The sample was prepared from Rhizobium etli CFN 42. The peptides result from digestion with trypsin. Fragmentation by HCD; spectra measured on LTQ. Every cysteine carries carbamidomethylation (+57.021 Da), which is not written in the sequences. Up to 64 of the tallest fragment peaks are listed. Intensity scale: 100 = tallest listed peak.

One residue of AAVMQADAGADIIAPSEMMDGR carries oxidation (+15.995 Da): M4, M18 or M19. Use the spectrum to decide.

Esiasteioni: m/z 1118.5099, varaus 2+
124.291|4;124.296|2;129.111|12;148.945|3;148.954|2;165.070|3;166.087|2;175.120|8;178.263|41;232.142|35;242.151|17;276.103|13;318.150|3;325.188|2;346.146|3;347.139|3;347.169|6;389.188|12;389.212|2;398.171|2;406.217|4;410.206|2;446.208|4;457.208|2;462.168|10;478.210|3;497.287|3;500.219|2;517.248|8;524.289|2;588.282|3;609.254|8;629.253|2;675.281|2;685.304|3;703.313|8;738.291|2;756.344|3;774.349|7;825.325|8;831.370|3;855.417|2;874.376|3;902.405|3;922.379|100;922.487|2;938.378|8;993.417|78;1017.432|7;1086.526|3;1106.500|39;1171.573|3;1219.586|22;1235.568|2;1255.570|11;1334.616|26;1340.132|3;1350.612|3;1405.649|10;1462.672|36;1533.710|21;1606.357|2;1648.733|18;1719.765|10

The ions y8 at 922.379, y9 at 993.417 and y10 at 1106.500 fit M4 and not M18. Compatible with y8 at 922.379, y9 at 993.417 and y10 at 1106.500: M4. Not compatible: M19. M4 bears the modification, and the peptide is AAVM[+15.9949]QADAGADIIAPSEMMDGR.

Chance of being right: 99%
Labelled peaks: 922.379 y8 | 993.417 y9 | 1106.500 y10 | 1462.672 y14 | 232.142 y2 | 1334.616 y12 | 1219.586 y11 | 1533.710 y15 | 1648.733 y16 | 242.151 b3 | 276.103 int. M[+15.9949]Q | 389.188 b4 | 1719.765 y17 | 462.168 int. M[+15.9949]QAD | 1405.649 y13 | 175.120 y1 | 703.313 b7 | 609.254 y5 | 517.248 b5 | 825.325 y7 | 1017.432 b11 | 774.349 b8 | 347.169 y3 | 446.208 int. AVM[+15.9949]Q | 685.304 b7-H2O | 756.344 b8-H2O | 588.282 b6 | 902.405 b10 | 478.210 y4 | 347.139 int. M[+15.9949]QA | 318.150 int. AVM[+15.9949] | 831.370 b9 | 500.219 b5-NH3 | 738.291 y6 | 325.188 b4-CH4SO